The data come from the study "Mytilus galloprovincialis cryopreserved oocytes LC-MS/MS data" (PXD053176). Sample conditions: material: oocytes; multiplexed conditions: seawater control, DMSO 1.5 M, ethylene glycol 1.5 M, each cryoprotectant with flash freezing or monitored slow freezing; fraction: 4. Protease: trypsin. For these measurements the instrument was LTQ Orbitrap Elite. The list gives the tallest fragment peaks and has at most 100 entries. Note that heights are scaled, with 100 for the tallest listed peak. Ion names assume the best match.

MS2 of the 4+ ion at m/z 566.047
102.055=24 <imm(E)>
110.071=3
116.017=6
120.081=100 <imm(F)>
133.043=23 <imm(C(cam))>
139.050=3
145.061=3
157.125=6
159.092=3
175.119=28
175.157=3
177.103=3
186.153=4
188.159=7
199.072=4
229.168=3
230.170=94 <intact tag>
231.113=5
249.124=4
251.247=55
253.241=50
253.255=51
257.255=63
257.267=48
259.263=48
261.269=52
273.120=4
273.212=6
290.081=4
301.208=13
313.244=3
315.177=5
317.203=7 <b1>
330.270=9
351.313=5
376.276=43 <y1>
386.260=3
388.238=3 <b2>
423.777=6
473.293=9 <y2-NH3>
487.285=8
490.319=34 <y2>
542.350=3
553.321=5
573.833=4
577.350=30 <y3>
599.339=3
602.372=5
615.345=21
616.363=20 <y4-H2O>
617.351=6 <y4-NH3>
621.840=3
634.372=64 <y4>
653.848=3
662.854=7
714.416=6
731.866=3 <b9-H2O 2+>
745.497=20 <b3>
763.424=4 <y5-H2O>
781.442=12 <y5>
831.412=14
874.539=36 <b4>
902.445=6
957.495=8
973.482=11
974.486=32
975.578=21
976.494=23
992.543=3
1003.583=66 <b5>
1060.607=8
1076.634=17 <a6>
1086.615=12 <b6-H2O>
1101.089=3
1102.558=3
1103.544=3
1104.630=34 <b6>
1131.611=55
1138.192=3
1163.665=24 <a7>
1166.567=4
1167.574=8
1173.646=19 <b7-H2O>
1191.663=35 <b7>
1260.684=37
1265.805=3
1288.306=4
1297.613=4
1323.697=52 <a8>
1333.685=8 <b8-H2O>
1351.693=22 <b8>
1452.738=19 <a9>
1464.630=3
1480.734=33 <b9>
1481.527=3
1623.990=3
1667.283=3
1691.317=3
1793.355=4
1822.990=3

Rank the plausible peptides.
(+229.16)-SAK(+229.16)EETSC(+57.02)EFGSNK(+229.16) (very high)

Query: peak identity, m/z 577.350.
m/z 577.350 is labelled y3, which refers to the last 3 residues (SNK), charge 1+.